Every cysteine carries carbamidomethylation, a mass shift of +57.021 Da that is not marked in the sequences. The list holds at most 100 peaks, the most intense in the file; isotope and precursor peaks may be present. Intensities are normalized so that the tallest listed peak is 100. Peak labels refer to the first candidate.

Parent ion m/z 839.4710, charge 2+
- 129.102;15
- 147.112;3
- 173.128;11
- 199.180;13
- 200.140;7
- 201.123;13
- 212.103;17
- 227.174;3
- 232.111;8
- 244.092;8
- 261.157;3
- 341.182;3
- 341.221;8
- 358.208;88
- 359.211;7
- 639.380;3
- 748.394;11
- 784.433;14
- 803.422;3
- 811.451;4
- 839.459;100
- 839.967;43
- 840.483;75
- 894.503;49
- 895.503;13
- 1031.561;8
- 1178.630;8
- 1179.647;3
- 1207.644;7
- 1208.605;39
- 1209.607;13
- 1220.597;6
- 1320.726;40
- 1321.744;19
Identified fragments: y(3) = 358.21 | y(9) = 894.50 | b(13) = 1320.73 | int PN = 212.10 | y(1)-18 = 129.10 | b(7) = 784.43 | y(9) 13C = 895.50 | int IL-28 = 199.18 | b(2) = 201.12 | a(2) = 173.13 | y(10) = 1031.56 | y(11) = 1178.63 | b(12) = 1207.64 | y(3) 13C = 359.21 | y(3)-17 = 341.18 | int IL = 227.17 | y(1) = 147.11 | y(2) = 261.16 | y(6) = 639.38 | a(12) = 1179.65
Possible sequences: {"SILSVFHPASPALPNK": "99%"}
Modifications: none | Theoretical neutral mass: 1676.9250 Da | Mass error: +1.5 ppm | Bond coverage: 9 of 15 | From protein: Oxidase (PP_1832, Q88LU5) | Position in protein: 2-17 | Species: Pseudomonas putida | Precursor neutral mass: 1676.927 Da

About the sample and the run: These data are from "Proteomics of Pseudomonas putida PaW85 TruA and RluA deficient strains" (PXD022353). The sample under study is from Pseudomonas putida KT2440. Conditions of this sample: strain: PaW85 (KT2440 isogenic); material: whole cells; genotype: wild type; medium: M9 glucose + casamino acids; time: mid-log phase. The protease here was trypsin. For these measurements the instrument was LTQ Orbitrap XL.